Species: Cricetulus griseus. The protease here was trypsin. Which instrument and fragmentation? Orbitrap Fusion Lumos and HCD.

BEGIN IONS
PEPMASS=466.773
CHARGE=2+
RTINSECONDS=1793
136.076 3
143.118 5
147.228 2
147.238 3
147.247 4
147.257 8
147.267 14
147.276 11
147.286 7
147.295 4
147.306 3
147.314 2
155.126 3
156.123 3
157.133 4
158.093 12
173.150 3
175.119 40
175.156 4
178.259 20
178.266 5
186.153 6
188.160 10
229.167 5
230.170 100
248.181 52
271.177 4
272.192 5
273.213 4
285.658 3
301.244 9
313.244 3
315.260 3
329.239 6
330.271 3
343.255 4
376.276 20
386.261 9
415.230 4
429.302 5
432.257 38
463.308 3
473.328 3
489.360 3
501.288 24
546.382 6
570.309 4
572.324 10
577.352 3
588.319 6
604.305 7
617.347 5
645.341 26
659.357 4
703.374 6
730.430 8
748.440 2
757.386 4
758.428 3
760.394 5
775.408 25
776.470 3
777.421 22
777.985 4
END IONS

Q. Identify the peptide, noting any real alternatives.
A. (+229.16)-VGDSGLR (0.99)

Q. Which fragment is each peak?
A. 158.093 -> y1-17; 175.119 -> y1; 230.170 -> tag ion; 271.177 -> y2-17; 301.244 -> a1; 329.239 -> b1; 386.261 -> b2; 415.230 -> y4-17; 432.257 -> y4; 501.288 -> b3; 570.309 -> b4-18; 588.319 -> b4; 604.305 -> y6; 617.347 -> a5; 645.341 -> b5; 730.430 -> a6; 758.428 -> b6

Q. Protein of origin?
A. C-type lectin domain family 14 member A (Clec14a, A0A9J7JU07), residues 468 to 474; it is shared, with other genes numbering 1.

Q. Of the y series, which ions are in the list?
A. y1, y4 and y6.

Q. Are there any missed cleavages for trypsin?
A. None present.

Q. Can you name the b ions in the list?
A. b1, b2, b3, b4, b5 and b6.